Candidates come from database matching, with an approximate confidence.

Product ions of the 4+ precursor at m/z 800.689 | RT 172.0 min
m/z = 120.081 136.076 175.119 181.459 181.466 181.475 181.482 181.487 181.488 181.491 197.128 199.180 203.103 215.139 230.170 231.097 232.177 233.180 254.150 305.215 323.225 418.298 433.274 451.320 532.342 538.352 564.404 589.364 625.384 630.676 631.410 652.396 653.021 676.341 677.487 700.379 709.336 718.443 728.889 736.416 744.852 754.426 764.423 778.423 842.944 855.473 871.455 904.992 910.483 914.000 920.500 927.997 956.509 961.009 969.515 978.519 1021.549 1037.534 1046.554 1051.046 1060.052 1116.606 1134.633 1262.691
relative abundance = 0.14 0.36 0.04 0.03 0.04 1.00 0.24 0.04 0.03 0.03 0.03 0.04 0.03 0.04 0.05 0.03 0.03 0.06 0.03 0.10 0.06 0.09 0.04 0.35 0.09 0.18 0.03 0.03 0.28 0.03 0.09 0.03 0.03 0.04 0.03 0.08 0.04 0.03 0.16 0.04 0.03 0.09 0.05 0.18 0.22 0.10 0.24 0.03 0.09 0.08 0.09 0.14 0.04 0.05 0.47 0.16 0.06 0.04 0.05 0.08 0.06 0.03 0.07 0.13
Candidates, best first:
1. [TMTpro]-LNVSSDTIQHGVEGLTYLLTESSK[TMTpro], probability 0.99
Theoretical neutral mass: 3198.7269 Da | Intensity explained: 54% | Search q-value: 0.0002 | From protein: COMM domain-containing protein 2 (Commd2, Q8BXC6) | Protein positions: 51-74 | Protein's organism: Mus musculus | Measured neutral mass: 3198.727 Da | Order not shown by the fragments: S5-D6
Ion assignments: 136.076: imm(Y); 197.128: internal TI-H2O; 203.103: internal TE-CO; 215.139: internal TI; 231.097: internal TE; 305.215: tag ion; 418.298: b1; 451.320: y1; 532.342: b2; 538.352: y2; 625.384: y3; 631.410: b3; 700.379: b10++; 718.443: b4; 728.889: b11++; 736.416: y4-H2O; 754.426: y4; 778.423: b12++; 842.944: b13++; 855.473: y5; 871.455: b14++; 920.500: b6; 927.997: b15++; 961.009: y15-NH3++; 978.519: b16++; 1021.549: b7; 1051.046: b17-H2O++; 1060.052: b17++; 1134.633: b8; 1262.691: b9

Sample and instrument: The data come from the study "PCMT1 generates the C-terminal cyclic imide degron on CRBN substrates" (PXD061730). Species in the dataset: Homo sapiens and Mus musculus. Conditions of this sample: run type: fraction series; material: hippocampus; tmt channels: wild type and Crbn knockout mice (4 each); fraction: 4. Cleaved with trypsin. Instrument: Orbitrap Eclipse, HCD.